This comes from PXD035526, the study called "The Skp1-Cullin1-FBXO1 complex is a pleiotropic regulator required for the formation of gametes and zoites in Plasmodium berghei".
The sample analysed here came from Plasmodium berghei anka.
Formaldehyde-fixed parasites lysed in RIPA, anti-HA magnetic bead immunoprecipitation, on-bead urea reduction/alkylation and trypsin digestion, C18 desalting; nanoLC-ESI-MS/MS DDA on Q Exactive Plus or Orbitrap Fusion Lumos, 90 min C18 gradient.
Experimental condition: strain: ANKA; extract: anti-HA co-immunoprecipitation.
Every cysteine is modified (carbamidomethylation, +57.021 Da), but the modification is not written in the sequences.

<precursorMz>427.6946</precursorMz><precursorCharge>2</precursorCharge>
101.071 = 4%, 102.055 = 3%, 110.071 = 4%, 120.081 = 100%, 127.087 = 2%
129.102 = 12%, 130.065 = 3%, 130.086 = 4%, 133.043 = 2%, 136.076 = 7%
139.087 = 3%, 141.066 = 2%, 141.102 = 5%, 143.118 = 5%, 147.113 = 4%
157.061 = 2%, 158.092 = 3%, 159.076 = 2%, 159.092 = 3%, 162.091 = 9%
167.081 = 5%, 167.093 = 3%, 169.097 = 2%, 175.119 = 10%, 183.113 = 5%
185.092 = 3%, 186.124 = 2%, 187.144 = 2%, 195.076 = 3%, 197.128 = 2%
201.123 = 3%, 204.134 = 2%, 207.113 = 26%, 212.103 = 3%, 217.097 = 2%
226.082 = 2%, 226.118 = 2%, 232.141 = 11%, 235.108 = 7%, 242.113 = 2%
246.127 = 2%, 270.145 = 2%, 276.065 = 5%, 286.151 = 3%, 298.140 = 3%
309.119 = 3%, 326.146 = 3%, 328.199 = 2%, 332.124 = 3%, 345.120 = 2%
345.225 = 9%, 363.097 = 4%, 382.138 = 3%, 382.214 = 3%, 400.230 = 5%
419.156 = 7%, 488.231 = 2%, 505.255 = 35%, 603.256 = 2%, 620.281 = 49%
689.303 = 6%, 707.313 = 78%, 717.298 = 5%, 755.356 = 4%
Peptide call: FSDCIGR
ID confidence: confident
Other contenders: none
Mods: only the fixed ones
Formula: C35H55N11O12S
Calculated monoisotopic mass: 853.3752 Da
Intensity explained: 70%
Bonds covered: 6 of 6
Peak annotations: 175.119 y(1) +R; 232.141 y(2) +G; 345.225 y(3) +I; 505.255 y(4) +C; 620.281 y(5) +D; 707.313 y(6) +S; 235.108 b(2) +FS; 158.092 y(1)-NH3; 328.199 y(3)-NH3; 488.231 y(4)-NH3; 603.256 y(5)-NH3; 689.303 y(6)-H2O; 217.097 b(2)-H2O; 332.124 b(3)-H2O; 207.113 a(2); 276.065 internal DC; 363.097 internal SDC; 120.081 immonium F; 133.043 immonium C(cam)